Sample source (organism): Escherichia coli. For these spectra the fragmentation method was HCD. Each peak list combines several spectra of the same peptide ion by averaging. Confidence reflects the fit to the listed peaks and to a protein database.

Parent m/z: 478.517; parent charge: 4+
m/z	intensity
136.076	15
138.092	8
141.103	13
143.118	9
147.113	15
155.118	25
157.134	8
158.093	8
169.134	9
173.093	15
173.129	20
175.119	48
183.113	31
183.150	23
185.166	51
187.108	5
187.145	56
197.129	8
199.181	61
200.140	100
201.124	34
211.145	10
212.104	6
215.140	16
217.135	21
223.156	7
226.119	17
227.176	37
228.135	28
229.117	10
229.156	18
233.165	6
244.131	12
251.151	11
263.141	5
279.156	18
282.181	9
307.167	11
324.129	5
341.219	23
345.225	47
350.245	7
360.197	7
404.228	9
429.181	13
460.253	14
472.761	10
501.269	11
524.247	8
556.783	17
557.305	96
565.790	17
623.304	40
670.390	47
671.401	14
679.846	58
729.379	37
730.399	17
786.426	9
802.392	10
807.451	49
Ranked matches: {"NLLLVLDEGHHLPDVAR": 0.99}
Modified residues: none
Monoisotopic mass: 1910.0374 Da
Bond coverage: 14 of 16
Source protein: ATP-dependent DNA helicase DinG (dinG, P27296)
Protein's organism: Escherichia coli
Peak labels:
136.076	15	?
138.092	8	?
141.103	13	?
143.118	9	?
147.113	15	?
155.118	25	?
157.134	8	?
158.093	8	y1-NH3+
169.134	9	?
173.093	15	?
173.129	20	?
175.119	48	y1+
183.113	31	?
183.150	23	int. LP-CO
185.166	51	?
187.108	5	?
187.145	56	?
197.129	8	?
199.181	61	int. LL-CO
200.140	100	a2+
201.124	34	int. LD-CO
211.145	10	int. LP
212.104	6	?
215.140	16	?
217.135	21	?
223.156	7	int. HL-CO
226.119	17	?
227.176	37	int. LL
228.135	28	b2+
229.117	10	int. LD
229.156	18	?
233.165	6	?
244.131	12	?
251.151	11	int. HL
263.141	5	?
279.156	18	y5++
282.181	9	?
307.167	11	?
324.129	5	int. EGH
341.219	23	b3+
345.225	47	y3+
350.245	7	?
360.197	7	?
404.228	9	y7++
429.181	13	?
460.253	14	y4+
472.761	10	y8++
501.269	11	y9++
524.247	8	?
556.783	17	y10-H2O++
557.305	96	y5+
565.790	17	y10++
623.304	40	y11++
670.390	47	y6+
671.401	14	y6+ 13C
679.846	58	y12++
729.379	37	y13++
730.399	17	?
786.426	9	?
802.392	10	?
807.451	49	y7+